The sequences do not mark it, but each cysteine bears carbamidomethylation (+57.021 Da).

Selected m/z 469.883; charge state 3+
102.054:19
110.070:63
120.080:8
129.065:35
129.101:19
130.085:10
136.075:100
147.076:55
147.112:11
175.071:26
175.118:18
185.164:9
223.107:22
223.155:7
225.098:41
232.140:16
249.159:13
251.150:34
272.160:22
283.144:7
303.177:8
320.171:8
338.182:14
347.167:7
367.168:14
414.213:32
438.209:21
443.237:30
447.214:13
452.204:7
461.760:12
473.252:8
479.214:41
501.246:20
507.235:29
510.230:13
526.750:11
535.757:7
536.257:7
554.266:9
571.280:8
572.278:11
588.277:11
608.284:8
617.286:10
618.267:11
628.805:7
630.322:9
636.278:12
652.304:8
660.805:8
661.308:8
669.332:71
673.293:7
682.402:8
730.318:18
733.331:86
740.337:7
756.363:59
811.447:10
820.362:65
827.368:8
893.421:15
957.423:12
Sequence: SSYLHSPEGM[+15.9949]QR, probability 99%
Modifications: oxidation on M10
Elemental formula: C58H90N18O21S
Monoisotopic mass: 1406.6249 Da
Explained intensity: 75%
Cleavages seen: 10 of 11
From protein: Mitochondrial adenine nucleotide transporter BTL3 (KIW84_054018, A0A9D4WUH5)
Protein positions: 305-316
Ion assignments:
* 175.12 = y1
* 303.18 = y2
* 507.24 = y4
* 636.28 = y5
* 733.33 = y6
* 367.17 = y6(2+)
* 820.36 = y7
* 957.42 = y8
* 479.21 = y8(2+)
* 535.76 = y9(2+)
* 617.29 = y10(2+)
* 660.81 = y11(2+)
* 175.07 = b2
* 588.28 = b5
* 443.24 = y4-64
* 572.28 = y5-64
* 618.27 = y5-18
* 669.33 = y6-64
* 756.36 = y7-64
* 893.42 = y8-64
* 447.21 = y8-64(2+)
* 526.75 = y9-18(2+)
* 608.28 = y10-18(2+)
* 628.81 = y11-64(2+)
* 147.08 = a2
* 223.16 = internal-LH-28
* 225.10 = internal-HS
* 251.15 = internal-LH
* 320.17 = internal-LHS-18
* 338.18 = internal-LHS
* 414.21 = internal-YLH
* 501.25 = internal-SYLH
* 102.05 = Imm-E
* 110.07 = Imm-H
* 136.08 = Imm-Y
* 536.26 = y9(2+) M+1
* 661.31 = y11(2+) M+1

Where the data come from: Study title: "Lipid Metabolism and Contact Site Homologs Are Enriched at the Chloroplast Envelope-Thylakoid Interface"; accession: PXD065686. Species: Lathyrus oleraceus. Conditions of this sample: material: chloroplast membrane fraction; extract: sucrose gradient membrane fraction, in-gel tryptic digest. Enzyme used for proteolysis: trypsin. What were the spectra measured on? Orbitrap Eclipse.